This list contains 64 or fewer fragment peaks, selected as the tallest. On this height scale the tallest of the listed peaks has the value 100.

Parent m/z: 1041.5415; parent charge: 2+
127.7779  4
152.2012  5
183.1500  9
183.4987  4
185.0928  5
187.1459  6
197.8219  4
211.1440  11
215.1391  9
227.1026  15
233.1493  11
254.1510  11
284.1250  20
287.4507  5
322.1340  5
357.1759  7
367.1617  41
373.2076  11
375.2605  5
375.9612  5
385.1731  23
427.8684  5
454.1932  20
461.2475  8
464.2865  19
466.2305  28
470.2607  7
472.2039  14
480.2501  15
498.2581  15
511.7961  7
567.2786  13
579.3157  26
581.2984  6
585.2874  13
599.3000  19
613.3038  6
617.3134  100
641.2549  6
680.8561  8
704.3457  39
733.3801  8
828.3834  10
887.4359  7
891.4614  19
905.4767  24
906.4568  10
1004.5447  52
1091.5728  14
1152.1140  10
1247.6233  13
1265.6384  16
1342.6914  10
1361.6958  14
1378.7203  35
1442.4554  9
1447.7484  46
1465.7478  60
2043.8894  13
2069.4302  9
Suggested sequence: LPPGVDPTQVSSSLSPEGTLT 99%
Mods: none
Elemental formula: C90H148N22O34
Calculated monoisotopic mass: 2081.0528 Da
Precursor error: +7.5 ppm
Cleavages seen: 10 of 20
Source protein: Heat shock protein beta-1 (HSPB1, P04792)
Neutral mass: 2081.068 Da
Order taken from the database: L1-P2, P3-V5, P7-Q9, P16-T19, L20-T21
Annotation:
617.3134,y6
1465.7478,b15
1004.5447,b10
1447.7484,b15-H2O
704.3457,y7
1378.7203,b14
466.2305,internal PPGVD
579.3157,b6
905.4767,b9
385.1731,internal PEGT
284.1250,internal PEG
599.3000,y6-H2O
464.2865,b5
1265.6384,b13
498.2581,internal PEGTL
227.1026,internal PE
1091.5728,b11
1361.6958,b14-NH3
567.2786,internal PGVDPT
1247.6233,b13-H2O
254.1510,internal PGV
211.1440,b2
373.2076,y4-H2O
233.1493,y2
183.1500,a2
215.1391,y2-H2O
185.0928,internal SP

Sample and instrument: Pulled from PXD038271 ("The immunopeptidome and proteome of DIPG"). Organism: Homo sapiens. Sample details: strain: SU-DIPG35; material: cultured cells; health: diffuse intrinsic pontine glioma; medium: tumor stem medium; extract: HLA-A2 peptide pull-down (BB7.2); method: Q Exactive Plus, nanoLC-MS/MS DDA. Note that the peptides were measured with no protease digestion.